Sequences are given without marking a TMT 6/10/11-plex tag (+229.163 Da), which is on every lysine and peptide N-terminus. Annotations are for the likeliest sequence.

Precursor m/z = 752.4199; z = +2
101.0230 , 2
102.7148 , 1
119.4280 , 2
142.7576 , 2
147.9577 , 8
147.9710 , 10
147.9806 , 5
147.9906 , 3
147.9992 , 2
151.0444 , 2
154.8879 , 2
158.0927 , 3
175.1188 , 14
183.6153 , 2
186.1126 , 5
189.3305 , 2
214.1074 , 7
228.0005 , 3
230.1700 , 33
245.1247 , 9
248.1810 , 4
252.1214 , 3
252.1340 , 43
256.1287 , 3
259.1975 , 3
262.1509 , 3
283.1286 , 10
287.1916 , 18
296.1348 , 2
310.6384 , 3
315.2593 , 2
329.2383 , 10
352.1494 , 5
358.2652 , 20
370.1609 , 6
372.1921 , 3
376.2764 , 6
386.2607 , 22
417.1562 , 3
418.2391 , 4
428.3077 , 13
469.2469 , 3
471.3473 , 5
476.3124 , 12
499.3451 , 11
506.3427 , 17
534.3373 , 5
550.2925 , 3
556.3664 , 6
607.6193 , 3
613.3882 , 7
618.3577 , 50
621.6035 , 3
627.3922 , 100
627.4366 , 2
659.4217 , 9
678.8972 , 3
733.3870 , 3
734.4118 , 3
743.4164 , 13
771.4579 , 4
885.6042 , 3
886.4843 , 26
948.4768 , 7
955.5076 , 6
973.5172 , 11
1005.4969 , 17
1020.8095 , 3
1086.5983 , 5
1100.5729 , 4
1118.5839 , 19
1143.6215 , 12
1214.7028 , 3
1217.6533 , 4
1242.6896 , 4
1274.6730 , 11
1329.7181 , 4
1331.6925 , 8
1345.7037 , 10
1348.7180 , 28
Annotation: y1 (175.1188) | y2 (262.1509) | y4 (418.2391) | y6 (618.3577) | y7 (733.3870) | y10 (948.4768) | y11 (1005.4969) | y12 (1118.5839) | y13 (1217.6533) | b1 (287.1916) | b2 (386.2607) | b3 (499.3451) | b4 (556.3664) | b5 (613.3882) | b7 (771.4579) | b8 (886.4843) | b9 (973.5172) | b10 (1086.5983) | b11 (1143.6215) | b12 (1242.6896) | b13 (1329.7181) | y1-NH3 (158.0927) | y2-NH3 (245.1247) | y12-H2O (1100.5729) | b9-H2O (955.5076) | a1 (259.1975) | a2 (358.2652) | a3 (471.3473) | a12 (1214.7028) | parent-H2O++ (743.4164) | whole tag (230.1700)
Ranking: {"GVLGGTGDSLGVSR": "near certain"}
Formula: C60[13C]4H111N18[15N]O22
Theoretical neutral mass: 1502.8256 Da
Precursor error: -0.2 ppm
Matched intensity: 46%
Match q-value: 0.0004
Neutral mass: 1502.825 Da
Stretches of unproven order: T6-G7

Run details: The analysed material came from Canis lupus familiaris. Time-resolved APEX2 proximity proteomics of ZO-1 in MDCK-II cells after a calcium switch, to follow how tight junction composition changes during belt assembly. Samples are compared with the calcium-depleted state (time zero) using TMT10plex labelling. APEX2 biotin-phenol labelling, SP3 digestion with trypsin, TMT10plex labelling, high-pH fractionation into 6 fractions, nanoLC on Orbitrap Fusion Lumos, data-dependent acquisition. Sample conditions: strain: MDCK-II. For digestion, trypsin was used. Instrument for these spectra: Orbitrap Fusion Lumos.